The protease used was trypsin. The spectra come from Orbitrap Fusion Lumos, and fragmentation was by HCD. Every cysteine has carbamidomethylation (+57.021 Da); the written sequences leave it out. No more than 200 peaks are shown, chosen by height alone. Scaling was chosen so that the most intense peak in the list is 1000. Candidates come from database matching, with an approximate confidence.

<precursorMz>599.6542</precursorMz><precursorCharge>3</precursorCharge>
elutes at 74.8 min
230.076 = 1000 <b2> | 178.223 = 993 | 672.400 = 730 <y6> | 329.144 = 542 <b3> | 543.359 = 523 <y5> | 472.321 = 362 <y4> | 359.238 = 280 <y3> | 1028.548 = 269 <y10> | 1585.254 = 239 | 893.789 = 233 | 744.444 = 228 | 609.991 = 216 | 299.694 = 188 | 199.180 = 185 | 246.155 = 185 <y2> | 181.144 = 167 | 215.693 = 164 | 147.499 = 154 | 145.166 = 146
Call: DNVIVDLGNNAEALLAR (prob. 0.99)
Matched intensity: 57%
Neutral mass: 1795.941 Da
Residues whose order the peaks leave open: D1-N2, I4-L7, G8-A11, A16-R17